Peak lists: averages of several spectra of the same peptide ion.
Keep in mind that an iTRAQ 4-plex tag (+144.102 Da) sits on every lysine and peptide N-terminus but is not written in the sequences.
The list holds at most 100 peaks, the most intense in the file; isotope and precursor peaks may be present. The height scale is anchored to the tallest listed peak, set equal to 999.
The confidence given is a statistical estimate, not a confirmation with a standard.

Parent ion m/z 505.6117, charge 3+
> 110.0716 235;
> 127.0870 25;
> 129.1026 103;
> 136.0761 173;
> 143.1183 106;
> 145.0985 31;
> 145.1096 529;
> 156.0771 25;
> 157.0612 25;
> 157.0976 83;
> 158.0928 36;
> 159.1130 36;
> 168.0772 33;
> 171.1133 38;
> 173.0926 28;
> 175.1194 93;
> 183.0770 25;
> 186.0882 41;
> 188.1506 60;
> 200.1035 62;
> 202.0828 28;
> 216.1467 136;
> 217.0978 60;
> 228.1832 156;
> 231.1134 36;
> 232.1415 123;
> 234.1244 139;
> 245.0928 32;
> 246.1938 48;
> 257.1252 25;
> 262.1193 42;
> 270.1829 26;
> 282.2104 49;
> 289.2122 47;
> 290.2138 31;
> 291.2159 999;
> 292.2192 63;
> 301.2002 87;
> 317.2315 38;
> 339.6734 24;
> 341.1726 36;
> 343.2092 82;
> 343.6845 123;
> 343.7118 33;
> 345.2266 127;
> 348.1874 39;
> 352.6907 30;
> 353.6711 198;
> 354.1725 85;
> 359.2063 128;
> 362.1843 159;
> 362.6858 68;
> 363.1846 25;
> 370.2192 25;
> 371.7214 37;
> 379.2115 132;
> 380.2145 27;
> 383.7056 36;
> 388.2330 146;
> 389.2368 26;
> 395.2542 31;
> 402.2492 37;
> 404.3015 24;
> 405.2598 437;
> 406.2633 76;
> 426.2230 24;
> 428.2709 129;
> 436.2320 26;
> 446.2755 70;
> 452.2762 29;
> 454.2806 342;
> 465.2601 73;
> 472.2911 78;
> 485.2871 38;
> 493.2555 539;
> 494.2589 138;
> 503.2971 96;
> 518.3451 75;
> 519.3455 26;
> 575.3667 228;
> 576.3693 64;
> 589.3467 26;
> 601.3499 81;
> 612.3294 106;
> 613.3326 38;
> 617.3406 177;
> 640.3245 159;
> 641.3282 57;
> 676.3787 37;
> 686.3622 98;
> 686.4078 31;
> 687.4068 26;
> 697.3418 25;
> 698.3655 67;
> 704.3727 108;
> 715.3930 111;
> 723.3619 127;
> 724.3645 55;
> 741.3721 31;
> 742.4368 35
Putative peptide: AYNFTAQGLNK (confidence 0.99)
Modifications: only the fixed ones; Molecular formula: C63[13C]6H107N17[15N]2O19; Calculated mass: 1513.8133 Da; Explained intensity: 48%; Cleavages seen: 9 of 10; Residues whose order the peaks leave open: A6-Q7
Annotated peaks: 136.0761 [imm. Y], 145.1096 [whole tag], 188.1506 [a1], 216.1467 [b1], 257.1252 [int(AQG)], 291.2159 [y1], 292.2192 [y1 M+1], 379.2115 [b2], 380.2145 [b2 M+1], 388.2330 [y2-17], 389.2368 [y2-17 M+1], 405.2598 [y2], 406.2633 [y2 M+1], 465.2601 [a3], 493.2555 [b3], 494.2589 [b3 M+1], 518.3451 [y3], 519.3455 [y3 M+1], 575.3667 [y4], 576.3693 [y4 M+1], 612.3294 [a4], 613.3326 [a4 M+1], 640.3245 [b4], 641.3282 [b4 M+1], 723.3619 [b5-18], 724.3645 [b5-18 M+1], 741.3721 [b5]

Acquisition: The sample originates from Plasmodium falciparum. Fragmentation was done with HCD.